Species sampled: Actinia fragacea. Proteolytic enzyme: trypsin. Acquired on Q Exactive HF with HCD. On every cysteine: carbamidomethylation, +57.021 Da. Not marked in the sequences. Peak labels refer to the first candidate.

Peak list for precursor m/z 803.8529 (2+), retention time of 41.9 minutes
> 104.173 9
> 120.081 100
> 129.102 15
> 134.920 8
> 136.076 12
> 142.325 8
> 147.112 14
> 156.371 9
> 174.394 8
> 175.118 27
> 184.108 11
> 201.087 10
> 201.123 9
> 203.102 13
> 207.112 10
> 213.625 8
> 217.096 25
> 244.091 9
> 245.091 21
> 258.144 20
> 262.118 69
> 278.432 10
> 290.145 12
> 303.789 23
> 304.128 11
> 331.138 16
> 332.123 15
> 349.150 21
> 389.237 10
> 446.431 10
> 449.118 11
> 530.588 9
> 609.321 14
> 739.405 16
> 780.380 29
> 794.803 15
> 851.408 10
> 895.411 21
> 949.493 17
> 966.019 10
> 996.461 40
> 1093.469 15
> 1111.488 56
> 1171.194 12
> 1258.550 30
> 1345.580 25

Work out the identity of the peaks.
immonium F (120.081) | b2 (262.118) | y10 (1111.488) | y9 (996.461) | y11 (1258.550) | y7 (780.380) | y12 (1345.580) | b3 (349.150) | y8 (895.411) | b2-17 (245.091) | y2-18 (258.144) | b3-18 (331.138) | y10-18 (1093.469) | y1-18 (129.102) | b3-17 (332.123) | y1 (147.112) | y5 (609.321) | immonium Y (136.076) | y3 (389.237)

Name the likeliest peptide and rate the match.
#1 FNSFDTDGNGYIEK - 0.99

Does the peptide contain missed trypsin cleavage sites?
No site was missed.